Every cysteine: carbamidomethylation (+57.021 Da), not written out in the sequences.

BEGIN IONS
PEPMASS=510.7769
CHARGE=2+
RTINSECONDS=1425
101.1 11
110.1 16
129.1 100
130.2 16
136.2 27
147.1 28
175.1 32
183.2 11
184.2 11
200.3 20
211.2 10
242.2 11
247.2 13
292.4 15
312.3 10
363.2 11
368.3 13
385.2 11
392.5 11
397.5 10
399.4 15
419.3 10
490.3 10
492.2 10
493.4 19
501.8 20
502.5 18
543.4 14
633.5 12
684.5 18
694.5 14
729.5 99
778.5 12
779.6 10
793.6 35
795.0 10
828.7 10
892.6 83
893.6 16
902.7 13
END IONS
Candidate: KYGEGTPLR 0.99
PTMs: none; Chemical formula: C45H73N13O14; Error: -0.7 ppm; Share of listed intensity explained: 39%; Bond coverage: 5 of 8; Precursor neutral mass: 1019.539 Da; Order taken from the database: G3-E4, G5-T6, P7-L8
Peak identities:
175.1	y1
385.2	y3
543.4	y5
729.5	y7
892.6	y8
292.4	b2
368.3	y3-17
501.8	p-18^2
136.2	immonium Y
893.6	y8 iso1

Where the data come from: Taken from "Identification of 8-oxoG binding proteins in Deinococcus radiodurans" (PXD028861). Sampled organism(s): Deinococcus radiodurans R1 = ATCC 13939 = DSM 20539. Peptides were generated by digestion with trypsin. Fragmentation method: HCD. The fragment scans are low resolution (about ±0.5 m/z).